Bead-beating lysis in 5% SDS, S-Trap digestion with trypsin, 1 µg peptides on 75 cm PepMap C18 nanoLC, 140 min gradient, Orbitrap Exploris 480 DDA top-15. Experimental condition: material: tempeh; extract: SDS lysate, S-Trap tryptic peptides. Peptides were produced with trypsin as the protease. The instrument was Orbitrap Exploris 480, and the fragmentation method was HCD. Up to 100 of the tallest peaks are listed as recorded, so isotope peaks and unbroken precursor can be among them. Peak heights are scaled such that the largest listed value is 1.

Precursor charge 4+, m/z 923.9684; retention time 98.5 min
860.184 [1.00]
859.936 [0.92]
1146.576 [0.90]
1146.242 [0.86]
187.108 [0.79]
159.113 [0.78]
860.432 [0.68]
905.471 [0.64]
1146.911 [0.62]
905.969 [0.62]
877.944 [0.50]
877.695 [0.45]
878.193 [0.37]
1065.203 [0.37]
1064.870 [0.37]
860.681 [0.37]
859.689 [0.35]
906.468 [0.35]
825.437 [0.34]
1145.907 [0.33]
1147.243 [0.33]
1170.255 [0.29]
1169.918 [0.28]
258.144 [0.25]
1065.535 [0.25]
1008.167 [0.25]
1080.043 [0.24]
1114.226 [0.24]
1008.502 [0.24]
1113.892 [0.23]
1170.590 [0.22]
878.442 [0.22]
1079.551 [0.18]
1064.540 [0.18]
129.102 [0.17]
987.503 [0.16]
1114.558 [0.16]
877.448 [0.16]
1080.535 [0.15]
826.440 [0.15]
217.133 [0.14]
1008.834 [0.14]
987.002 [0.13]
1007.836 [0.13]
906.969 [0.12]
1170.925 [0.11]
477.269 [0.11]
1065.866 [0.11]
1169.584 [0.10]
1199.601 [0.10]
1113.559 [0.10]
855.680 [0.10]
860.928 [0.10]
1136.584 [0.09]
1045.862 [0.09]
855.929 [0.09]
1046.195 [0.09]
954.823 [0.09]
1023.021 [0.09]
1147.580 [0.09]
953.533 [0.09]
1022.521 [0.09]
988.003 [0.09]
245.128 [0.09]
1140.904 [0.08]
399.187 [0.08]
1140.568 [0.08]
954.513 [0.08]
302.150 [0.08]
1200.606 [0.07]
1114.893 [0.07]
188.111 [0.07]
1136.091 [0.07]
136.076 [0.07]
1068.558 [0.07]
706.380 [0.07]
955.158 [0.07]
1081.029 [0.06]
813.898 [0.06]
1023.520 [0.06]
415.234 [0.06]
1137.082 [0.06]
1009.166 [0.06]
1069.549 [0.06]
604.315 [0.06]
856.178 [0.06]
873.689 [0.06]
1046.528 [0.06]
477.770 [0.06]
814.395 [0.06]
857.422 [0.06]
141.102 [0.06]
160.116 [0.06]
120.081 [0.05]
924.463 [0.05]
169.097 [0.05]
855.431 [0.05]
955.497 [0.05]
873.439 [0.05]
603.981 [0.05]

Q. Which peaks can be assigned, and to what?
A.
- 825.437: y7
- 953.533: y8 +K
- 477.269: y8²⁺
- 1068.558: y9 +D
- 1199.601: y10 +M
- 706.380: y12²⁺ +LV
- 905.471: y16²⁺
- 603.981: y16³⁺
- 987.002: y17²⁺ +Y
- 1022.521: y18²⁺ +A
- 1079.551: y19²⁺ +N
- 1136.091: y20²⁺ +I
- 1007.836: y26³⁺
- 1064.540: y28³⁺ +GL
- 1113.559: y29³⁺ +F
- 1145.907: y30³⁺ +P
- 1169.584: y31³⁺ +A
- 187.108: b2 +SV
- 258.144: b3 +A
- 169.097: b2-H2O
- 159.113: a2
- 217.133: int(PF-CO)
- 245.128: int(PF)
- 302.150: int(PFG)
- 399.187: int(PSVD)
- 415.234: int(VAPF)
- 120.081: imm(F)
- 136.076: imm(Y)
- 160.116: a2 M+1
- 188.111: b2 M+1
- 477.770: y8²⁺ M+1
- 604.315: y16³⁺ M+1
- 826.440: y7 M+1
- 905.969: y16²⁺ M+1
- 906.468: y16²⁺ M+2
- 906.969: y16²⁺ M+3
- 987.503: y17²⁺ M+1
- 988.003: y17²⁺ M+2
- 1008.167: y26³⁺ M+1
- 1008.502: y26³⁺ M+2
- 1008.834: y26³⁺ M+3
- 1023.021: y18²⁺ M+1
- 1023.520: y18²⁺ M+2
- 1064.870: y28³⁺ M+1
- 1065.203: y28³⁺ M+2
- 1065.535: y28³⁺ M+3
- 1113.892: y29³⁺ M+1
- 1114.226: y29³⁺ M+2
- 1114.558: y29³⁺ M+3
- 1136.584: y20²⁺ M+1
- 1137.082: y20²⁺ M+2
- 1146.242: y30³⁺ M+1
- 1146.576: y30³⁺ M+2
- 1146.911: y30³⁺ M+3
- 1169.918: y31³⁺ M+1
- 1170.255: y31³⁺ M+2
- 1170.590: y31³⁺ M+3
- 1200.606: y10 M+1

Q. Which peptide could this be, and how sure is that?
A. SVAPFGLC[+57.0215]FNSNKINAYPSVDLVMDKPNGPVWR
Match confidence: firm, 99%

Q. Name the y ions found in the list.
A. y7, y8, y9, y10, y12, y16, y17, y18, y19, y20, y26, y28, y29, y30 and y31.

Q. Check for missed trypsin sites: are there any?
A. 1, located after K13.